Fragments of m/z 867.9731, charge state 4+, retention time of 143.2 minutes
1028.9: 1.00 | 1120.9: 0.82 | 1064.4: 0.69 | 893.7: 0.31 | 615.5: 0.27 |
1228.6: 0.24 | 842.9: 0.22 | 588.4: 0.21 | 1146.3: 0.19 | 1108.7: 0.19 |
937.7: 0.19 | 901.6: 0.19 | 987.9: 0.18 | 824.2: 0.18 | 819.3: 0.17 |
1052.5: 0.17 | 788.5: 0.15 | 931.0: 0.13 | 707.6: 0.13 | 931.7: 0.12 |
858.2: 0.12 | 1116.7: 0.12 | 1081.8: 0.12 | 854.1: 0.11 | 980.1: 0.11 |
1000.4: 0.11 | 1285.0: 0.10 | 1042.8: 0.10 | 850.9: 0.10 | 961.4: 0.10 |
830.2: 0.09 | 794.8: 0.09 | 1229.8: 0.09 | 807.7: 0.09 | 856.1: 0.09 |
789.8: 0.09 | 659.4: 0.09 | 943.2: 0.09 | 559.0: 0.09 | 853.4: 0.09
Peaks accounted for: 588.4: y6+, 659.4: y7+, 788.5: y8+, 901.6: y9+, 807.7: y16++, 858.2: y17++, 893.7: y18++, 943.2: y19++, 1000.4: y20++, 1120.9: y23++, 1116.7: b9+, 559.0: b9++, 1229.8: b10+, 615.5: b10++, 1228.6: b23++, 1285.0: b24++, 961.4: b27+++, 1108.7: b32+++, 707.6: b12++ or y14++, 1028.9: y21++ or b19++, 1064.4: y22++ or b20++
Top candidate: IRETYPELNIIAGNVATAEATRALIEAGADVVK - 99%
Theoretical neutral mass: 3467.8624 Da; Precursor error: +0.3 ppm; Explained intensity: 67%; Bonds covered: 13 of 32; Source protein: Inosine-5'-monophosphate dehydrogenase (guaB, P21879)

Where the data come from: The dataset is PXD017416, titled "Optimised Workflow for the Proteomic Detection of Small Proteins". Source organism: Bacillus subtilis subsp. subtilis str. 168. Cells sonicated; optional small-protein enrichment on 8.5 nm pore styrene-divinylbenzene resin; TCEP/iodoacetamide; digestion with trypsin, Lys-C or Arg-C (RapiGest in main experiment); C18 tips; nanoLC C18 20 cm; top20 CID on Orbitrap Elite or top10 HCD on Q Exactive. Conditions of this sample: strain: 168 trp+; material: cells; extract: Lys-C digest; method: LTQ Orbitrap Elite, CID. Peptides were generated by digestion with trypsin. Fragmentation used: CID. Expect fragment mass errors of up to 0.5 m/z.